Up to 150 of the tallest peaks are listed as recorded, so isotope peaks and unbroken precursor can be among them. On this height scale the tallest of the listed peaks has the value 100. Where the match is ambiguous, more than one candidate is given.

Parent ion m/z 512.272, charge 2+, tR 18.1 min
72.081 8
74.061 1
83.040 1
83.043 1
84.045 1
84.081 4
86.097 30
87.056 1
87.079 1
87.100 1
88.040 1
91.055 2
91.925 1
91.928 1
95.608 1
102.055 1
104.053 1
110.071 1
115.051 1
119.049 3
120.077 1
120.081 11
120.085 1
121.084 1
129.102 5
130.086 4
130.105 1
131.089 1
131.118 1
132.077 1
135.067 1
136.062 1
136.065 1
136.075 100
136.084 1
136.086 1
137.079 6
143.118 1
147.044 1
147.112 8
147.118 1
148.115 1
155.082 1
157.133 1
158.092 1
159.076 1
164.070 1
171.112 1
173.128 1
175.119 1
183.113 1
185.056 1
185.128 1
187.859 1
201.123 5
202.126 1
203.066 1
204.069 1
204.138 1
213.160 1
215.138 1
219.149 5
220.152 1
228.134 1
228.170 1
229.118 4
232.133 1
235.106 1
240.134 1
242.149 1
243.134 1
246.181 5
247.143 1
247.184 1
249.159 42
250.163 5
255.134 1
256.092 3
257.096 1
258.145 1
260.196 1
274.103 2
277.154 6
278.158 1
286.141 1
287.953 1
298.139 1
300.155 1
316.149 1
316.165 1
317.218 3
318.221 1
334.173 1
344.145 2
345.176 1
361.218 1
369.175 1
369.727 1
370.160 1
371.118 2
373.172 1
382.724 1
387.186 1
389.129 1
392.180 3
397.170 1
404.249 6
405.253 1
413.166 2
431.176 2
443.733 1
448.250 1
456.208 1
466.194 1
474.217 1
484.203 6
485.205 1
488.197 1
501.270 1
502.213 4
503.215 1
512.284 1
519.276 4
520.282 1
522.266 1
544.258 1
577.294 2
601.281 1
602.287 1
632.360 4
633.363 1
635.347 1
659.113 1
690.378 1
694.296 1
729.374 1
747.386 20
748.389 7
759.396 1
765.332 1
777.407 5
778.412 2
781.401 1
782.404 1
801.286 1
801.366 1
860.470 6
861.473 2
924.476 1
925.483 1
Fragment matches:
| m/z | ion |
|---|---|
| 147.11 | y1 +K |
| 246.18 | y2 +V |
| 317.22 | y3 +A |
| 404.25 | y4 +S |
| 519.28 | y5 +D |
| 632.36 | y6 +I |
| 747.39 | y7 +D |
| 860.47 | y8 +L |
| 277.15 | b2 +YL |
| 392.18 | b3 +D |
| 129.10 | y1-H2O |
| 130.09 | y1-NH3 |
| 228.17 | y2-H2O |
| 501.27 | y5-H2O |
| 729.37 | y7-H2O |
| 249.16 | a2 |
| 143.12 | int(AV-CO) |
| 159.08 | int(SA) |
| 171.11 | int(AV) |
| 185.06 | int(DS-H2O) |
| 201.12 | int(LD-CO) |
| 203.07 | int(DS) |
| 229.12 | int(LD) |
| 240.13 | int(SAV-H2O) |
| 256.09 | int(DSA-H2O) |
| 258.15 | int(SAV) |
| 274.10 | int(DSA) |
| 298.14 | int(IDS-H2O) |
| 316.15 | int(IDS) |
| 344.15 | int(DID) |
| 373.17 | int(DSAV) |
| 387.19 | int(IDSA) |
| 431.18 | int(DIDS) |
| 72.08 | immonium V |
| 84.08 | immonium K-NH3 |
| 86.10 | immonium L/I |
| 88.04 | immonium D |
| 136.08 | immonium Y |
| 87.10 | immonium L/I isotope |
| 130.11 | y1-H2O isotope |
| 131.09 | y1-NH3 isotope |
| 137.08 | immonium Y isotope |
| 148.12 | y1 isotope |
| 202.13 | int(LD-CO) isotope |
| 247.18 | y2 isotope |
| 250.16 | a2 isotope |
| 257.10 | int(DSA-H2O) isotope |
| 278.16 | b2 isotope |
| 318.22 | y3 isotope |
| 405.25 | y4 isotope |
| 520.28 | y5 isotope |
| 633.36 | y6 isotope |
| 748.39 | y7 isotope |
| 861.47 | y8 isotope |
Ranking:
  YLDIDSAVK	very strong
Modified residues: none
Elemental formula: C46H74N10O16
Explained intensity: 78%
Bond coverage: 8 of 8
Protein: Dihydropteroate synthase (Cthe_2581, A3DIK2)
Location: 158-166
Protein's organism: Acetivibrio thermocellus
Measured neutral mass: 1022.529 Da
Order taken from the database: none

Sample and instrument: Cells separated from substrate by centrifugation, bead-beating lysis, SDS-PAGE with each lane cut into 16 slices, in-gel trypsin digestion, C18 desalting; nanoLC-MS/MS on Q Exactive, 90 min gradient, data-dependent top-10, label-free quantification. The sample: organism: SEM1b microbial consortium (Ruminiclostridium thermocellum, Coprothermobacter proteolyticus, Methanothermobacter thermautotrophicus and others); material: cells from culture; medium: spruce cellulose medium; time: 18 h. Peptides were generated by digestion with trypsin. The spectra come from Q Exactive, and fragmentation was by HCD.